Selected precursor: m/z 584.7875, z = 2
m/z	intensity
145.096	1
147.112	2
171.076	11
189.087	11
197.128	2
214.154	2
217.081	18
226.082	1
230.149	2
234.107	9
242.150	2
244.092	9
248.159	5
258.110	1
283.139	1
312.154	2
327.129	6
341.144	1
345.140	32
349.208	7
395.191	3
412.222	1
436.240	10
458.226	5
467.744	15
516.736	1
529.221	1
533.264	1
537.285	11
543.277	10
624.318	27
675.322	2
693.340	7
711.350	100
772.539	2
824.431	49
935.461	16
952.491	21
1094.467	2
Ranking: {"TDQLSSTSTTK": "confident"}
PTMs: none | Chemical formula: C46H81N13O22 | Mass error: -1.3 ppm | Residues the ladder does not order: T1-D2
Peak annotations: y1 at 147.112, y2 at 248.159, y3 at 349.208, y4 at 436.240, y5 at 537.285, y6 at 624.318, y7 at 711.350, y8 at 824.431, y9 at 952.491, b2 at 217.081, b3 at 345.140, b4 at 458.226, y2-18 at 230.149, y7-18 at 693.340, y9-17 at 935.461, y9-18(2+) at 467.744, b3-18 at 327.129, a2 at 189.087, QL-28 internal at 214.154, QL internal at 242.150, DQ internal at 244.092

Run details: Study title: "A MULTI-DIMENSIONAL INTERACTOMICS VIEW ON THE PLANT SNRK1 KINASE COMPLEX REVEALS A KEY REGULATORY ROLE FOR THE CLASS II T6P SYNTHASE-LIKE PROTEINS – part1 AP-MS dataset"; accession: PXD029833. The biological source of the sample is Arabidopsis thaliana. Protease: trypsin.